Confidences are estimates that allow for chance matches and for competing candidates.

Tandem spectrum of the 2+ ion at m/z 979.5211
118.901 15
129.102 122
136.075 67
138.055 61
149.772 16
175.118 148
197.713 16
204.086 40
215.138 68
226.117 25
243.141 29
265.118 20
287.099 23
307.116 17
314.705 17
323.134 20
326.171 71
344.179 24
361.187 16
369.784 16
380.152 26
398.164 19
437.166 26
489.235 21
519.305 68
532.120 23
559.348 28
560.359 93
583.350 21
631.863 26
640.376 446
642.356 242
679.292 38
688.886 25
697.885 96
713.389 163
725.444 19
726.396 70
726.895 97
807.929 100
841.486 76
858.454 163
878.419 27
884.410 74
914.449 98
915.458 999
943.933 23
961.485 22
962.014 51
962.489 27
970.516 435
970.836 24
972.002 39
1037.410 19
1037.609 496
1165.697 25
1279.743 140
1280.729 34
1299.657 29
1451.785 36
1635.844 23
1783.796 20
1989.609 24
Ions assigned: 136.075 (Imm-Y), 175.118 (y1), 215.138 (a2), 265.118 (internal-TY), 287.099 (internal-GN[Deamidated]N), 326.171 (b3-H2O), 344.179 (b3), 437.166 (internal-TYGN[Deamidated]), 489.235 (b4-H2O), 519.305 (y9++), 583.350 (y10++), 631.863 (y11-NH3++), 640.376 (y11++), 642.356 (y5), 679.292 (b6), 688.886 (y12-H2O++), 697.885 (y12++), 713.389 (y6), 726.396 (y13++), 726.895 (y13++ M+1), 807.929 (y14++), 841.486 (y7), 858.454 (y15++), 970.516 (p-H2O++), 1037.609 (y9), 1165.697 (y10), 1279.743 (y11), 1299.657 (b12-NH3), 1451.785 (y13)
Peptide call: EITYGN[Deamidated]NKPVKAPLQER (confident)
Mass error: +0.4 ppm; Intensity explained: 61%; Organism: Homo sapiens; Residues whose order the peaks leave open: E1-I2, P9-V10, P13-E16

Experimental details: The sample comes from Homo sapiens. The sample: material: ejaculated spermatozoa. Protease for the digest: trypsin. Fragmentation by HCD.